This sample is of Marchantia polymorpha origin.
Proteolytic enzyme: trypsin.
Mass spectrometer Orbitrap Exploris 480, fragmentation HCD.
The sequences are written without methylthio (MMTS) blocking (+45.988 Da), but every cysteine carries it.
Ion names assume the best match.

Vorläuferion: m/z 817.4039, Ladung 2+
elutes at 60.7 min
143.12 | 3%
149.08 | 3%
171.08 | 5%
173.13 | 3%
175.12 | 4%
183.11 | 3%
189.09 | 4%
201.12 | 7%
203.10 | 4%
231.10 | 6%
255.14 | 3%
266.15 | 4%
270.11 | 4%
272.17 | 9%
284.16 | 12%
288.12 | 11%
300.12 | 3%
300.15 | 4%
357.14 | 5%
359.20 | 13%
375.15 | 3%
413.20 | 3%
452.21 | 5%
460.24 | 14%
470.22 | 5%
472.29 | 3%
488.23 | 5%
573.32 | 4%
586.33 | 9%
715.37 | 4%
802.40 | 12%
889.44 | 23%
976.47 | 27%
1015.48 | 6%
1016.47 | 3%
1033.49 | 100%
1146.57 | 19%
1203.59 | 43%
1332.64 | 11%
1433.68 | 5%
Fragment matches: 1033.49 [y10+]; 1203.59 [y12+]; 976.47 [y9+]; 889.44 [y8+]; 1146.57 [y11+]; 460.24 [a5+]; 359.20 [y3+]; 802.40 [y7+]; 284.16 [b3-H2O+]; 1332.64 [y13+]; 288.12 [int TEG]; 272.17 [y2+]; 586.33 [y5+]; 201.12 [b2+]; 231.10 [int TE]; 1015.48 [y10-H2O+]; 488.23 [b5+]; 470.22 [b5-H2O+]; 1433.68 [y14+]; 171.08 [int ST-H2O]; 203.10 [int TE-CO]; 715.37 [y6+]; 270.11 [int TEG-H2O]; 300.15 [int EGL]; 175.12 [y1+]; 189.09 [int ST]; 472.29 [y4+]; 173.13 [a2+]; 375.15 [int STEG]; 183.11 [b2-H2O+]; 1016.47 [y10-NH3+]; 413.20 [b4-H2O+]; 255.14 [y2-NH3+]
ID: LSTEGLGSSSENLSPR 99%
Formula: C66H112N20O28
Monoisotopic mass: 1632.7955 Da
Precursor error: -1.4 ppm
Share of listed intensity explained: 94%
Source protein: MINDY deubiquitinase domain-containing protein (MARPO_0108s0010, A0A2R6WCS7)
Residues: 465-480
Taxon: Marchantia polymorpha